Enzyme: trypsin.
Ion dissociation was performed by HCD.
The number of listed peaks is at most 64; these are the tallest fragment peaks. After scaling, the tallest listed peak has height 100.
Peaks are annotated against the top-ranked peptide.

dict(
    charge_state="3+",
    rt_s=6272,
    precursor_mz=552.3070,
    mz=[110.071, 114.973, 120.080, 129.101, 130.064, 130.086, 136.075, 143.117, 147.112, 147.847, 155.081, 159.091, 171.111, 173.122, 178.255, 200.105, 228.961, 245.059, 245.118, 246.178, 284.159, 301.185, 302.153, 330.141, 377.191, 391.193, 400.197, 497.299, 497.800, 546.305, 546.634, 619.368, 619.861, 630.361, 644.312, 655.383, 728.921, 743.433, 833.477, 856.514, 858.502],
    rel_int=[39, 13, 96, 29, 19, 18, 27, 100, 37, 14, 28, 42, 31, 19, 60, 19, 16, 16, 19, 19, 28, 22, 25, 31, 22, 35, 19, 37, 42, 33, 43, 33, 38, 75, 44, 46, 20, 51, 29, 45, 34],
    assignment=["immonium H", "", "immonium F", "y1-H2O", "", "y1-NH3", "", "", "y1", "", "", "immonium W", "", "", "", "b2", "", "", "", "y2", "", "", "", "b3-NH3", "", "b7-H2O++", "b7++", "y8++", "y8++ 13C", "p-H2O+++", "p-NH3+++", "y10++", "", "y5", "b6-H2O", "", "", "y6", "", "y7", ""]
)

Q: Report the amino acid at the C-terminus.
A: That is lysine (K).

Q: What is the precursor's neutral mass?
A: M = (m/z − 1.00728) × 3 = 1653.899 Da.

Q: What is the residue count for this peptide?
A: Residue count: 14.

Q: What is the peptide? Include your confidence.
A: QAFAPFHLLPTWVK - near certain

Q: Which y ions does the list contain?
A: y1, y2, y5, y6, y7, y8 and y10.